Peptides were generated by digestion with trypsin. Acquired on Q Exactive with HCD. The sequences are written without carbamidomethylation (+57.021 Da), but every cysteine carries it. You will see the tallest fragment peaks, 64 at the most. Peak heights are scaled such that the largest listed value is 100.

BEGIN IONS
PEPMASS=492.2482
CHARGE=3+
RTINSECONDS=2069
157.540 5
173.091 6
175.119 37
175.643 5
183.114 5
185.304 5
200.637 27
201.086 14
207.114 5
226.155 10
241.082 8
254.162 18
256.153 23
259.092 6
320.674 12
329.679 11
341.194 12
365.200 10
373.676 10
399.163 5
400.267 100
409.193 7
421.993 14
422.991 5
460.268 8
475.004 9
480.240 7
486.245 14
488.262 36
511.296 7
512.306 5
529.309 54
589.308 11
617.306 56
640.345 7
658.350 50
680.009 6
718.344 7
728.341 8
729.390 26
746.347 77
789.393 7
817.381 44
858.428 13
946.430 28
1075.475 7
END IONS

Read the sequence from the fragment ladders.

The precursor ion (m/z 492.2482, charge 3+) has a neutral mass of 1473.723 Da.

y series, C-terminal residue first, counted from water plus a proton (19.018):
y1 175.119: +156.101 = R
y3 400.267: +225.148 = a gap that may be K + P (this step gives no order)
y4 529.309: +129.042 = E
y5 658.350: +129.041 = E
y6 729.390: +71.040 = A
y7 858.428: +129.038 = E
From the end of the y ladder to the whole peptide (MH+): 616.30 = a gap that this step does not resolve

We read the b series from the N-terminus, starting from a proton (1.007):
b2 254.162: +253.155 = a gap that may be P + R (this step gives no order)
b3 341.194: +87.032 = S
b4 488.262: +147.068 = F
b5 617.306: +129.044 = E
b6 746.347: +129.041 = E
b7 817.381: +71.034 = A
b8 946.430: +129.049 = E
b9 1075.475: +129.045 = E
Subtract the last b ion from the whole peptide (MH+, less water): 381.24 = a gap that this step does not resolve

These singly charged ions give only part of the sequence: <gap 253.155>SFEEAEE<gap 225.148>R.

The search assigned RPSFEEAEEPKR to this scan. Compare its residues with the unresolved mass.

RP accounts for the 253.155 gap (calc. 253.154).
PK accounts for the 225.148 gap (calc. 225.148).
Peptide mass: 1473.721 Da (calculated).

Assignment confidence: very high
What each peak is:
y1	175.12
y3	400.27
y3^2+	200.64
y4	529.31
y5	658.35
y5^2+	329.68
y6	729.39
y6^2+	365.20
y7	858.43
b2	254.16
b3	341.19
b4	488.26
b5	617.31
b6	746.35
b6^2+	373.68
b7	817.38
b7^2+	409.19
b8	946.43
b9	1075.48
y4-H2O	511.30
y4-H2O^2+	256.15
y5-H2O	640.35
y5-H2O^2+	320.67
b6-H2O	728.34
a4	460.27
a5	589.31
a7	789.39
precursor-H2O^3+	486.25
int EA-CO	173.09
int EA	201.09
int PK	226.16
int EE-H2O	241.08
int EE	259.09